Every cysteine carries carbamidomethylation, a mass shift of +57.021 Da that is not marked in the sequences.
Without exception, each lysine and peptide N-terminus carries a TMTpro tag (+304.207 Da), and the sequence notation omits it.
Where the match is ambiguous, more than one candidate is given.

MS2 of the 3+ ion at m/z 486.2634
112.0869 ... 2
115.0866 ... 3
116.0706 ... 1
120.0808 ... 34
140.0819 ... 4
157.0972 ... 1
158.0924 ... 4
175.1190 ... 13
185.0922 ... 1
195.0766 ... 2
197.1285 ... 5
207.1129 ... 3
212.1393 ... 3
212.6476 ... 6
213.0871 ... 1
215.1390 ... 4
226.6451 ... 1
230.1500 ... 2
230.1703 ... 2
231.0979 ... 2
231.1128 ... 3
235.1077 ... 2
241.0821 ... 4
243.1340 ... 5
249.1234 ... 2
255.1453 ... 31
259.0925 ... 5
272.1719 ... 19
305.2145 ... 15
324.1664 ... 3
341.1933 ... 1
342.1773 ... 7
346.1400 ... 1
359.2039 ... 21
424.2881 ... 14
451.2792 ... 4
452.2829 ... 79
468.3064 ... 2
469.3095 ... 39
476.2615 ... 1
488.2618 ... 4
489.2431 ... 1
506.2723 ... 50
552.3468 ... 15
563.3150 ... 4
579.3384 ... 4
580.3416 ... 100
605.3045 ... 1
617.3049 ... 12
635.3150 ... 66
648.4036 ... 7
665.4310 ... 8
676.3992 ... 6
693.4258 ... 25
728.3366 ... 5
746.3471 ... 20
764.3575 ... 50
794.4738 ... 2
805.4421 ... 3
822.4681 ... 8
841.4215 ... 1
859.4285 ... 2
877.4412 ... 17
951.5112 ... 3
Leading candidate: FQLEEFSPR
Probability correct: 99%
Bond coverage: 8 of 8 | Residues whose order the peaks leave open: none
Peak labels: 112.0869 is R-NH3 immonium | 120.0808 is F immonium | 157.0972 is int SP-CO | 158.0924 is y1-NH3 | 175.1190 is y1 | 185.0922 is int SP | 207.1129 is int FS-CO | 215.1390 is int LE-CO | 231.0979 is int EE-CO | 235.1077 is int FS | 241.0821 is int EE-H2O | 243.1340 is int LE | 255.1453 is y2-NH3 | 259.0925 is int EE | 272.1719 is y2 | 305.2145 is intact tag | 341.1933 is y3-H2O | 342.1773 is y3-NH3 | 359.2039 is y3 | 424.2881 is a1 | 452.2829 is b1 | 488.2618 is y4-H2O | 489.2431 is y4-NH3 | 506.2723 is y4 | 552.3468 is a2 | 563.3150 is b2-NH3 | 580.3416 is b2 | 617.3049 is y5-H2O | 635.3150 is y5 | 665.4310 is a3 | 676.3992 is b3-NH3 | 693.4258 is b3 | 746.3471 is y6-H2O | 764.3575 is y6 | 794.4738 is a4 | 805.4421 is b4-NH3 | 822.4681 is b4 | 859.4285 is y7-H2O | 877.4412 is y7 | 951.5112 is b5

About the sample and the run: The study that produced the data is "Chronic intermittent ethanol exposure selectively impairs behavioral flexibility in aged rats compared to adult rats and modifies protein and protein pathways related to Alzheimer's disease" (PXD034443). Sample species: Rattus norvegicus. Sample conditions: material: hippocampus; time: young adult (8 weeks old at start); tmt mix: ethanol gavage and water gavage rats; fraction: 3. Digestion of the proteins employed trypsin. The mass spectrometer used for acquisition was Q Exactive HF.